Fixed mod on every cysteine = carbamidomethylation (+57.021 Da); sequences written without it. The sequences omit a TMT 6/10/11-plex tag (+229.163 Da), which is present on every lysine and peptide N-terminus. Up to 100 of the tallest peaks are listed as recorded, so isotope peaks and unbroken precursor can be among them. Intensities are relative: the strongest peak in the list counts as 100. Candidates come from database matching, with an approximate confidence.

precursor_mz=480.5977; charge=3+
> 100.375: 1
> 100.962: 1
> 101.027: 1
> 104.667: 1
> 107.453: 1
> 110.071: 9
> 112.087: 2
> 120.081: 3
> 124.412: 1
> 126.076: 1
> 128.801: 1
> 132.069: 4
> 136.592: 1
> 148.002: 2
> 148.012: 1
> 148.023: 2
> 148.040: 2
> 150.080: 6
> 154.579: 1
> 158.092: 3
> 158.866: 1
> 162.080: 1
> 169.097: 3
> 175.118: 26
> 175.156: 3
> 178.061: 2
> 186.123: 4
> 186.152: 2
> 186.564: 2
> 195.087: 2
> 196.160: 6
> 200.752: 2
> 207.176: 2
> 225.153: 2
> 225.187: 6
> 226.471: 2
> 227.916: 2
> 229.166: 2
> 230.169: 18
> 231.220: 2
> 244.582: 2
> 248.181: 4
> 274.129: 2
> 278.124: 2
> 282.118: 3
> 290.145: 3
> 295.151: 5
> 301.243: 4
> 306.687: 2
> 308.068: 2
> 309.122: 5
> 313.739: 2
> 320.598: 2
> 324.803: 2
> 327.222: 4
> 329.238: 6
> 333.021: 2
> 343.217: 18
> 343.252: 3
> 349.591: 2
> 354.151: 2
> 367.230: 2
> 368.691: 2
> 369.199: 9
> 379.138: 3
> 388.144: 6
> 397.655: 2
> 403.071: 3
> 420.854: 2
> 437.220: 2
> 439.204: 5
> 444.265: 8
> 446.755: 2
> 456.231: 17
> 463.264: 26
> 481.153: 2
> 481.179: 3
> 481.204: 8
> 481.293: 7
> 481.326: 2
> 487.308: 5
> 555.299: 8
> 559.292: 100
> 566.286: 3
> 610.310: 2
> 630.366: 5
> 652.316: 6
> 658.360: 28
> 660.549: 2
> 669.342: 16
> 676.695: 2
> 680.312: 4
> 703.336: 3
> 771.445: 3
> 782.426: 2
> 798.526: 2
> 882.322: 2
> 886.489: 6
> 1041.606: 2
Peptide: VDDVLNVSGHR - 99%
Modifications: only the fixed ones | Molecular formula: C58[13C]4H103N18[15N]O20 | Bond coverage: 9 of 10 | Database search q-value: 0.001 | Residues whose order the peaks leave open: G9-H10
Identified fragments:
- 110.071: H immonium
- 112.087: R-NH3 immonium
- 158.092: y1-NH3
- 175.118: y1
- 195.087: internal GH
- 230.169: tag ion
- 282.118: internal SGH
- 295.151: y2-NH3
- 301.243: a1
- 329.238: b1
- 369.199: y3
- 439.204: y4-NH3
- 444.265: b2
- 456.231: y4
- 555.299: y5
- 559.292: b3
- 630.366: a4
- 652.316: y6-NH3
- 658.360: b4
- 669.342: y6
- 771.445: b5
- 782.426: y7

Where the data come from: The protease used was trypsin. Which instrument? Orbitrap Fusion Lumos.